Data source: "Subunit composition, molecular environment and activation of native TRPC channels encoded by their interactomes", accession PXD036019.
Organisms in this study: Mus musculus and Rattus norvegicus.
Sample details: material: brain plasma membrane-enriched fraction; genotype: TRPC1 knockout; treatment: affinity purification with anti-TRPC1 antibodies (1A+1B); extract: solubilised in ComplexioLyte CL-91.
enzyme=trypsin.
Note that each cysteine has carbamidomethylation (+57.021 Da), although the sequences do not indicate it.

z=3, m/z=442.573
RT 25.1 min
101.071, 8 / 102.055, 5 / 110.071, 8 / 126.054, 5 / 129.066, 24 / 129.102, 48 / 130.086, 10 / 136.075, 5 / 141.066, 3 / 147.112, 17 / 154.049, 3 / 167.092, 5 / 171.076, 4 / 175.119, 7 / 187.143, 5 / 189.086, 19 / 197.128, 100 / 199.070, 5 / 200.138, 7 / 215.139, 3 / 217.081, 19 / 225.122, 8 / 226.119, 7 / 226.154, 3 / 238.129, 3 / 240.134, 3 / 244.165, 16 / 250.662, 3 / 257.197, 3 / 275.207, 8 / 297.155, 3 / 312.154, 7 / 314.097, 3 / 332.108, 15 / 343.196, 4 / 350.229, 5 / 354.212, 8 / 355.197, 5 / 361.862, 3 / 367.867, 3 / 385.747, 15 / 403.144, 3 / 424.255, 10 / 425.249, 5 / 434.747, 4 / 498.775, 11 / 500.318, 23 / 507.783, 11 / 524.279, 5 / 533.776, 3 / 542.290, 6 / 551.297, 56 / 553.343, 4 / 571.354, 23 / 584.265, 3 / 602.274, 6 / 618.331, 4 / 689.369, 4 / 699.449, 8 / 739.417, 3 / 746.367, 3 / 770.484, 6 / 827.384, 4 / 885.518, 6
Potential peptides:
1. (-17.03)-QISEDAKAPQKK | 99%
Mods: cyclisation to pyroglutamate on the N-terminus; Elemental formula: C57H96N16O20; Calculated monoisotopic mass: 1324.6987 Da; Share of listed intensity explained: 76%; Bonds covered: 9 of 11
Peak assignments:
  101.071 imm Q
  102.055 imm E
  129.102 y1-H2O+
  130.086 y1-NH3+
  147.112 y1+
  189.086 internal SE-CO
  197.128 a2+
  199.070 internal SE-H2O
  200.138 internal AK
  217.081 internal SE
  225.122 b2+
  226.119 internal PQ
  250.662 y4++
  257.197 y2-H2O+
  275.207 y2+
  297.155 internal APQ
  312.154 b3+
  314.097 internal SED-H2O
  332.108 internal SED
  350.229 y6++
  354.212 internal PQK
  367.867 y10+++
  385.747 y7++
  403.144 internal SEDA
  425.249 internal KAPQ
  434.747 y8-NH3++
  498.775 y9-H2O++
  500.318 y4+
  507.783 y9++
  542.290 y10-H2O++
  551.297 y10++
  571.354 y5+
  699.449 y6+
  770.484 y7+
  885.518 y8+